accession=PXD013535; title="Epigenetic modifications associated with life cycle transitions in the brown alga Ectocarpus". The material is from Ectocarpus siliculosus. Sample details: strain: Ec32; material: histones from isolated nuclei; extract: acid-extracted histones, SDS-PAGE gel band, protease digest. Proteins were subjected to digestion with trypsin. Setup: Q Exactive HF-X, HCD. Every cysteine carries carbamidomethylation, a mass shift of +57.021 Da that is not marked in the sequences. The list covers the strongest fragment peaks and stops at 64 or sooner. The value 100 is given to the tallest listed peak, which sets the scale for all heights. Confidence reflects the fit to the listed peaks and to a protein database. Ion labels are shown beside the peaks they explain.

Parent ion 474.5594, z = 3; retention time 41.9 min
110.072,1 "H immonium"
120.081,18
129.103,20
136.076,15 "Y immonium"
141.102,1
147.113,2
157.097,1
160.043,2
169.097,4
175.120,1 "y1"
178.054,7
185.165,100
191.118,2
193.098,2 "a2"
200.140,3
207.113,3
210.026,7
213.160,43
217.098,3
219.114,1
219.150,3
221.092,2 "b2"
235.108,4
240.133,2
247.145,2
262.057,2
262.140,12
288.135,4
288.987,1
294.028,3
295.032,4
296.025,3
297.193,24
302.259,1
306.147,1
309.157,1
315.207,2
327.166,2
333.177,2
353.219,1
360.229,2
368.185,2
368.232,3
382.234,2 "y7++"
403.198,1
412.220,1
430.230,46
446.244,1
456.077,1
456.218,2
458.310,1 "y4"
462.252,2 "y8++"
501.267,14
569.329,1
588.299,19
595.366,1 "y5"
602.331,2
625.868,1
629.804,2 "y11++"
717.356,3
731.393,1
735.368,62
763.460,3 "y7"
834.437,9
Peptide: YGYDCPAHVLAR, probability 90%
Mods: only the fixed ones
Chemical formula: C63H92N18O18S
Precursor mass error: +0.4 ppm
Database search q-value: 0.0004
Protein's organism: Ectocarpus siliculosus
Measured neutral mass: 1420.656 Da
Order taken from the database: Y3-D4, P6-A7, V9-A11